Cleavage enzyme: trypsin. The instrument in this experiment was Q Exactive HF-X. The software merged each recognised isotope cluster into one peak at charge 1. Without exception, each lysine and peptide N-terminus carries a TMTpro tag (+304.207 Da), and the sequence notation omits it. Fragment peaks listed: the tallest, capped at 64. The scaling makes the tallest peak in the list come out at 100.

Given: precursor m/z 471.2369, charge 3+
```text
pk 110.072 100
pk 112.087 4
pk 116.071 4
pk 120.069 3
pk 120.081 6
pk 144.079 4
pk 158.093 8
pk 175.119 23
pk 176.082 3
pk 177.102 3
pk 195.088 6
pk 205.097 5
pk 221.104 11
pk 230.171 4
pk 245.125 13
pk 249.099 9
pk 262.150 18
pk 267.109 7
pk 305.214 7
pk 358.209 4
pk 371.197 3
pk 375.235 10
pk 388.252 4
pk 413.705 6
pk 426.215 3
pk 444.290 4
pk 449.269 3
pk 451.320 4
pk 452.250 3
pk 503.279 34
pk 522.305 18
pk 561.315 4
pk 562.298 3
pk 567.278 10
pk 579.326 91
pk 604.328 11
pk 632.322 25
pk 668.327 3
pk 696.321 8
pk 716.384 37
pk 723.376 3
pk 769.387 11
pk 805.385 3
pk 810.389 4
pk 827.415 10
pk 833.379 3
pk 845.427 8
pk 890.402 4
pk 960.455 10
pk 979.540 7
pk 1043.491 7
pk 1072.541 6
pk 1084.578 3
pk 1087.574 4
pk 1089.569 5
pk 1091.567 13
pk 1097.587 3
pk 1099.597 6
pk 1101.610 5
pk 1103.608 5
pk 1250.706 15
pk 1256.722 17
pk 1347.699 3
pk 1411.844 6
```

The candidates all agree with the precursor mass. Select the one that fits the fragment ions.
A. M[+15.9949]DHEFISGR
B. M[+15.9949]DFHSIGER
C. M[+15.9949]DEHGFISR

Answer: C
b and y ions with a match: 7 for A, 5 for B and 13 for C.

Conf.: 0.99
Ions assigned: 110.072 immonium H, 579.326 y5, 716.384 y6, 503.279 b2-CH4SO, 632.322 b3-CH4SO, 175.119 y1, 262.150 y2, 522.305 y4, 245.125 y2-NH3, 375.235 y3, 827.415 y7-H2O, 567.278 b2, 960.455 y8, 249.099 internal EH-H2O, 158.093 y1-NH3, 845.427 y7, 696.321 b3, 267.109 internal EH, 305.214 tag ion, 195.088 internal HG, 120.081 immonium F, 205.097 internal GF, 112.087 immonium R-NH3, 561.315 y5-H2O, 358.209 y3-NH3, 890.402 b5, 452.250 b1, 177.102 internal GF-CO, 805.385 a4, 833.379 b4, 668.327 a3, 562.298 y5-NH3